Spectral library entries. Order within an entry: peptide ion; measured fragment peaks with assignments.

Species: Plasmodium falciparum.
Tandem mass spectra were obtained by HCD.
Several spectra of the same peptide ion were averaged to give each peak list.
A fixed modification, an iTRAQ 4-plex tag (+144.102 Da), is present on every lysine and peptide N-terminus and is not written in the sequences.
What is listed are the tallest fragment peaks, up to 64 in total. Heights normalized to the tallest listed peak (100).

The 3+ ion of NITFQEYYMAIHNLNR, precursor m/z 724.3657
x=110.071 y=27 [immonium H]
x=129.102 y=13
x=136.076 y=54 [immonium Y]
x=145.109 y=44 [whole tag]
x=167.081 y=10
x=175.119 y=18 [y1]
x=219.112 y=13
x=244.165 y=10
x=246.156 y=13
x=259.153 y=31 [b1]
x=270.145 y=10
x=274.151 y=15
x=289.212 y=12
x=291.215 y=92
x=331.142 y=14
x=390.283 y=19
x=402.248 y=23 [y3]
x=402.293 y=10
x=404.299 y=46
x=421.221 y=54
x=455.273 y=60 [b3-H2O]
x=459.305 y=10
x=477.316 y=22
x=485.294 y=33
x=487.300 y=64
x=492.255 y=16
x=492.294 y=32
x=499.262 y=13 [y4-NH3]
x=516.289 y=79 [y4]
x=520.288 y=66
x=562.329 y=22
x=563.260 y=13
x=564.329 y=36
x=576.324 y=10
x=583.283 y=15
x=584.827 y=9
x=590.400 y=12
x=592.360 y=17 [a4]
x=602.341 y=27 [b4-H2O]
x=619.325 y=14
x=620.354 y=22 [b4]
x=633.373 y=23
x=636.323 y=15 [y5-NH3]
x=637.378 y=15
x=653.347 y=100 [y5]
x=675.410 y=15
x=677.413 y=30
x=695.428 y=10
x=697.437 y=20
x=714.419 y=12
x=748.412 y=30 [b5]
x=758.330 y=12
x=766.433 y=46 [y6]
x=815.353 y=74
x=837.469 y=55 [y7]
x=847.521 y=10
x=877.453 y=66 [b6]
x=928.437 y=54
x=968.505 y=29 [y8]
x=1005.546 y=10
x=1007.549 y=18
x=1027.509 y=12
x=1040.513 y=16 [b7]
x=1077.568 y=12
Confidence: 99%

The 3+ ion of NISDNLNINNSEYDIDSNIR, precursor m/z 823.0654
x=110.071 y=42
x=127.087 y=24
x=129.066 y=6
x=129.102 y=16
x=133.043 y=9
x=133.061 y=7
x=136.076 y=84 [immonium Y]
x=145.108 y=28 [whole tag]
x=158.093 y=7 [y1-NH3]
x=172.072 y=8
x=173.128 y=7
x=175.119 y=30 [y1]
x=183.113 y=12
x=183.150 y=10
x=184.072 y=18
x=185.056 y=10
x=198.088 y=6
x=199.072 y=10
x=200.140 y=20
x=201.124 y=16
x=202.082 y=16
x=211.108 y=6
x=212.067 y=17
x=212.103 y=10
x=216.098 y=8
x=217.082 y=8
x=226.083 y=12
x=226.119 y=9
x=228.135 y=27
x=228.183 y=14
x=229.094 y=30
x=229.119 y=14
x=230.078 y=17
x=240.099 y=6
x=241.082 y=6
x=244.093 y=14
x=245.077 y=7
x=259.152 y=24 [b1]
x=288.204 y=8 [y2]
x=291.216 y=100
x=299.099 y=10
x=301.200 y=7
x=313.115 y=6
x=325.151 y=7
x=342.178 y=6 [int. NLN]
x=378.248 y=13
x=402.248 y=13 [y3]
x=404.300 y=35
x=405.259 y=9
x=459.269 y=12 [b3]
x=489.280 y=53 [y4]
x=575.298 y=9
x=604.308 y=22 [y5]
x=688.341 y=56 [b5]
x=717.393 y=28 [y6]
x=773.432 y=7
x=802.424 y=12
x=832.420 y=22 [y7]
x=898.445 y=8 [b7-NH3]
x=915.469 y=29 [b7]
x=995.481 y=22 [y8]
x=1028.546 y=7 [b8]
x=1124.524 y=8 [y9]
x=1211.555 y=8 [y10]
Confidence: 99%

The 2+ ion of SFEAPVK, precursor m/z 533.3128
x=129.103 y=2
x=136.076 y=2
x=145.109 y=24 [whole tag]
x=147.113 y=2
x=163.119 y=2
x=169.098 y=1 [int. AP]
x=169.134 y=2
x=175.120 y=2
x=188.152 y=4
x=204.147 y=9 [a1]
x=207.114 y=3
x=214.131 y=1
x=228.184 y=3
x=232.143 y=20 [b1]
x=235.109 y=2
x=246.195 y=4
x=260.138 y=14
x=274.190 y=2 [y1-NH3]
x=277.120 y=1 [int. FE]
x=289.212 y=2
x=291.216 y=87 [y1]
x=343.236 y=2
x=348.158 y=1 [int. FEA]
x=348.238 y=3
x=351.217 y=3 [a2]
x=359.207 y=2
x=361.202 y=1 [b2-H2O]
x=373.223 y=4
x=378.252 y=2
x=379.212 y=8 [b2]
x=390.286 y=12 [y2]
x=400.270 y=4
x=404.302 y=6
x=414.274 y=2
x=469.329 y=2 [y3-H2O]
x=472.292 y=1
x=479.299 y=2
x=480.261 y=9 [a3]
x=485.336 y=3
x=486.339 y=3
x=487.339 y=100 [y3]
x=506.252 y=1
x=507.254 y=1
x=508.256 y=43 [b3]
x=515.337 y=3
x=523.308 y=2
x=523.808 y=2
x=524.312 y=10 [parent-H2O++]
x=540.366 y=2 [y4-H2O]
x=551.298 y=2 [a4]
x=556.373 y=1
x=558.377 y=45 [y4]
x=561.282 y=3 [b4-H2O]
x=564.334 y=2
x=579.294 y=32 [b4]
x=592.385 y=1
x=669.411 y=5 [y5-H2O]
x=676.347 y=2 [b5]
x=687.421 y=9 [y5]
x=775.416 y=3 [b6]
x=834.491 y=14 [y6]
x=903.512 y=3
x=920.518 y=9
x=921.522 y=37
Confidence: 99%

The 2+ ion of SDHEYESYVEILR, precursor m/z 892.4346
x=101.071 y=8
x=102.055 y=9 [immonium E]
x=110.072 y=42 [immonium H]
x=129.103 y=25
x=130.086 y=7
x=136.076 y=38 [immonium Y]
x=143.118 y=7
x=145.109 y=51 [whole tag]
x=147.113 y=16
x=156.077 y=6
x=175.120 y=29 [y1]
x=183.150 y=8
x=201.124 y=7
x=216.182 y=9
x=223.083 y=10
x=226.120 y=9
x=228.135 y=7
x=228.183 y=7
x=229.119 y=7
x=244.093 y=9
x=244.178 y=11
x=246.158 y=9
x=248.162 y=11
x=274.153 y=12
x=291.216 y=100
x=301.201 y=11
x=345.227 y=6
x=347.170 y=21 [b2]
x=358.125 y=9
x=362.254 y=12
x=373.221 y=21
x=388.269 y=11
x=389.181 y=13
x=404.302 y=13
x=406.242 y=13
x=454.233 y=7
x=456.263 y=14
x=484.228 y=10 [b3]
x=487.794 y=23
x=502.269 y=14
x=519.328 y=7
x=520.256 y=15
x=550.266 y=7
x=572.318 y=6
x=613.274 y=13 [b4]
x=665.331 y=7
x=678.325 y=9
x=681.371 y=7
x=682.394 y=8
x=717.878 y=8
x=792.456 y=7 [y6]
x=793.422 y=8
x=810.449 y=8
x=859.967 y=14
x=879.496 y=12 [y7]
x=925.474 y=9
x=979.415 y=16
x=1008.537 y=9 [y8]
x=1038.562 y=7
x=1171.605 y=19 [y9]
x=1192.526 y=10
x=1263.677 y=13
x=1300.645 y=12 [y10]
x=1437.706 y=8 [y11]
Confidence: 99%

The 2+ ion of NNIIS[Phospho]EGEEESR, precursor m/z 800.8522
x=110.072 y=19
x=129.103 y=9
x=136.076 y=27
x=145.109 y=33 [whole tag]
x=158.093 y=13 [y1-NH3]
x=162.135 y=8
x=169.134 y=8
x=175.120 y=37 [y1]
x=187.072 y=6 [int. EG]
x=199.072 y=4
x=200.140 y=6
x=212.068 y=6
x=226.083 y=6
x=228.183 y=6
x=229.094 y=9
x=230.078 y=6
x=231.158 y=12 [a1]
x=241.083 y=6 [int. EE-H2O]
x=245.125 y=12 [y2-NH3]
x=259.094 y=7 [int. EE]
x=259.153 y=49 [b1]
x=262.152 y=63 [y2]
x=291.216 y=27
x=345.202 y=16 [a2]
x=373.197 y=100 [b2]
x=374.179 y=11
x=391.195 y=20 [y3]
x=402.248 y=9
x=405.259 y=5
x=441.260 y=8
x=458.286 y=55 [a3]
x=486.281 y=72 [b3]
x=502.229 y=4 [y4-H2O]
x=520.239 y=23 [y4]
x=548.253 y=5
x=599.366 y=14 [b4]
x=668.389 y=7 [b5-H3PO4]
x=706.303 y=41 [y6]
x=742.862 y=7
x=743.356 y=18
x=751.867 y=89 [parent-H3PO4++]
x=760.873 y=8
x=797.431 y=4 [b6-H3PO4]
x=817.337 y=8 [y7-H2O]
x=835.347 y=13 [y7]
x=886.357 y=5
x=887.345 y=4
x=904.368 y=33 [y8-H3PO4]
x=922.380 y=7
x=932.362 y=5
x=983.502 y=4 [b8-H3PO4]
x=999.442 y=5
x=1000.433 y=5
x=1017.452 y=76 [y9-H3PO4]
x=1027.437 y=11
x=1035.464 y=6
x=1112.538 y=5 [b9-H3PO4]
x=1130.538 y=19 [y10-H3PO4]
x=1227.554 y=6
x=1244.581 y=25 [y11-H3PO4]
x=1341.601 y=13
x=1358.624 y=50
x=1369.594 y=5
x=1370.596 y=9
Confidence: 99%

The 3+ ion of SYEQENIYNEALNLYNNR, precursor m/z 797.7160
x=110.069 y=32
x=127.084 y=28
x=129.100 y=10
x=136.073 y=100 [immonium Y]
x=145.105 y=19 [whole tag]
x=158.089 y=6 [y1-NH3]
x=173.052 y=9
x=173.089 y=6
x=175.115 y=22 [y1]
x=183.109 y=9
x=184.068 y=6
x=199.067 y=6
x=200.135 y=16 [int. NI-CO]
x=212.062 y=7
x=216.094 y=8 [int. EN-CO]
x=226.078 y=19 [int. EN-H2O]
x=228.130 y=24 [int. NI]
x=228.178 y=10
x=229.088 y=14 [int. NN]
x=232.136 y=12 [b1]
x=233.088 y=7
x=241.077 y=6
x=244.088 y=27 [int. EN]
x=249.155 y=6
x=252.105 y=6
x=261.082 y=7
x=272.131 y=12 [y2-NH3]
x=278.108 y=20 [int. YN]
x=286.134 y=7
x=288.198 y=9
x=289.157 y=10 [y2]
x=291.210 y=80
x=315.124 y=12 [int. NEA]
x=336.088 y=6
x=365.188 y=7
x=386.172 y=11 [y3-NH3]
x=395.198 y=16 [b2]
x=403.198 y=16 [y3]
x=404.293 y=34
x=405.252 y=9
x=407.150 y=9 [int. YNE]
x=408.193 y=10
x=496.246 y=7 [a3]
x=504.735 y=8
x=522.235 y=24
x=524.240 y=42 [b3]
x=541.266 y=8
x=549.234 y=6 [y4-NH3]
x=566.261 y=32 [y4]
x=635.319 y=20
x=652.298 y=35 [b4]
x=679.344 y=16 [y5]
x=707.808 y=6
x=745.463 y=9
x=776.359 y=7 [y6-NH3]
x=781.340 y=32 [b5]
x=793.387 y=29 [y6]
x=867.387 y=6 [a6]
x=878.358 y=6 [b6-NH3]
x=895.383 y=56 [b6]
x=906.471 y=17 [y7]
x=977.507 y=14 [y8]
x=1008.467 y=19 [b7]
x=1220.592 y=8 [y10]
Confidence: 99%